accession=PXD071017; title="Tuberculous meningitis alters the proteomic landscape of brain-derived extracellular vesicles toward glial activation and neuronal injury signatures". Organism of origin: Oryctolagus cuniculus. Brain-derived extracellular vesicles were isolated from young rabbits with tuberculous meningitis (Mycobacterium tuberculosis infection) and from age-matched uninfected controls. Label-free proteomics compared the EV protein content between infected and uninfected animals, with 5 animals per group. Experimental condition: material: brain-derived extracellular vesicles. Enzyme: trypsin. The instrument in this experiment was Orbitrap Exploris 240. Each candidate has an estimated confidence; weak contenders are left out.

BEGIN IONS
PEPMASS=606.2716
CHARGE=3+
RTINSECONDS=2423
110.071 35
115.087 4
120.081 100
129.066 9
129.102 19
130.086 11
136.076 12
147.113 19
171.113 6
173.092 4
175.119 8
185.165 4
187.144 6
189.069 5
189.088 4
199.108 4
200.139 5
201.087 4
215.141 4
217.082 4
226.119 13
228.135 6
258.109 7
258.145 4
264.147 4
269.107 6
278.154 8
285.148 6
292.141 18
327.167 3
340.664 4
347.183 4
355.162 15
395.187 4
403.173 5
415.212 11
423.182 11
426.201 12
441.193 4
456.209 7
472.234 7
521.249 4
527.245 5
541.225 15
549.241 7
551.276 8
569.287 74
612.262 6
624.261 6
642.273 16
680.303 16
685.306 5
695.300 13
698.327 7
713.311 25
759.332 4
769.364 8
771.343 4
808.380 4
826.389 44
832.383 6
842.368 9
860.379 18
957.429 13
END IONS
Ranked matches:
1. TPQEADAFMGAEPGHMK (prob. 98%)
Theoretical neutral mass: 1815.7920 Da
From protein: Microtubule-associated protein (MAP2, A0A5F9CBQ4)
Protein positions: 1091-1107
Organism: Oryctolagus cuniculus
Measured neutral mass: 1815.793 Da
Peak annotations:
imm H: 110.071
imm F: 120.081
GA internal: 129.066
y(1)-H2O: 129.102
y(1)-NH3: 130.086
y(1): 147.113
a(2): 171.113
EA-CO internal: 173.092
MG internal: 189.069
b(2): 199.108
EA internal: 201.087
PQ internal: 226.119
QE internal: 258.109
HM internal: 269.107
y(2): 278.154
y(5)(2+): 285.148
PGH internal: 292.141
b(3): 327.167
y(6)-H2O(2+): 340.664
PQE internal: 355.162
y(3): 415.212
PGHM internal: 423.182
PQEA internal: 426.201
b(4): 456.209
y(4): 472.234
b(5): 527.245
PQEAD internal: 541.225
y(5): 569.287
PQEADA internal: 612.262
b(6)-H2O: 624.261
b(6): 642.273
b(7)-H2O: 695.300
y(6): 698.327
b(7): 713.311
y(7): 769.364
y(8)-H2O: 808.380
y(8): 826.389
a(8): 832.383
b(8)-H2O: 842.368
b(8): 860.379
y(9): 957.429